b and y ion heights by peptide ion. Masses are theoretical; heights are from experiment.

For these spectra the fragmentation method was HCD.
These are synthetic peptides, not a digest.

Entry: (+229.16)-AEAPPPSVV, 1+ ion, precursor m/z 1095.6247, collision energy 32
217.155 10 y2
301.207 90 b1
401.239 90 y4
430.250 400 b2
498.292 589 y5
501.287 689 b3
595.345 999 y6
598.340 400 b4
666.382 40 y7
695.393 30 b5
879.477 50 b7
978.546 40 b8

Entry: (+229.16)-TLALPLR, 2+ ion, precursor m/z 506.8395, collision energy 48
175.119 889 y1
288.203 50 y2
331.218 290 b1
385.256 170 y3
444.302 529 b2
498.340 70 y4
515.339 999 b3
569.377 70 y5
628.423 330 b4

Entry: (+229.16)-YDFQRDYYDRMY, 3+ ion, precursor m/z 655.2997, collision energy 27
182.081 50 y1
313.122 40 y2
393.234 20 b1
469.223 240 y3
470.248 100 b5^2
508.260 579 b2
527.761 200 b6^2
584.250 50 y4
591.256 30 y8^2
609.293 70 b7^2
690.825 90 b8^2
728.819 999 y10^2
747.313 100 y5
748.338 549 b9^2
783.387 50 b4
786.333 50 y11^2
910.376 150 y6
1025.403 90 y7

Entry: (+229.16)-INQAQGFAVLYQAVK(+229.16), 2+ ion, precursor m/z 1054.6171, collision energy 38
343.254 509 b1
376.276 999 y1
457.297 390 b2
475.344 430 y2
546.381 480 y3
585.356 509 b3
656.393 460 b4
674.440 280 y4
784.451 360 b5
837.503 330 y5
841.473 310 b6
950.587 260 y6
988.541 310 b7
1049.656 100 y7
1059.578 450 b8
1120.693 120 y8
1158.647 340 b9
1267.761 50 y9
1271.731 200 b10
1324.783 120 y10
1434.794 70 b11
1452.841 50 y11
1523.878 30 y12
1562.853 40 b12
1633.890 30 b13
1732.958 20 b14
1765.980 20 y14

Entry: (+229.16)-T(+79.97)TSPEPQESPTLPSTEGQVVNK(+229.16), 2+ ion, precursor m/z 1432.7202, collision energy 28
376.276 310 y1
411.184 300 b1
490.319 470 y2
512.232 100 b2
589.387 290 y3
599.264 410 b3
688.456 140 y4
816.514 50 y5
825.359 709 b5
873.536 270 y6
1002.578 100 y7
1050.471 120 b7
1103.626 90 y8
1179.513 220 b8
1266.545 100 b9
1287.711 999 y10
1400.795 70 y11
1577.730 160 b12
1598.895 210 y13
1685.927 80 y14

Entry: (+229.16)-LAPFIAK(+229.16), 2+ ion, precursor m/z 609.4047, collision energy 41
343.254 999 b1
376.276 370 y1
402.763 10 y5^2
414.291 719 b2
447.313 519 y2
511.344 40 b3
560.397 280 y3
658.413 210 b4
707.465 140 y4
771.497 120 b5
804.518 639 y5
842.534 50 b6
875.555 260 y6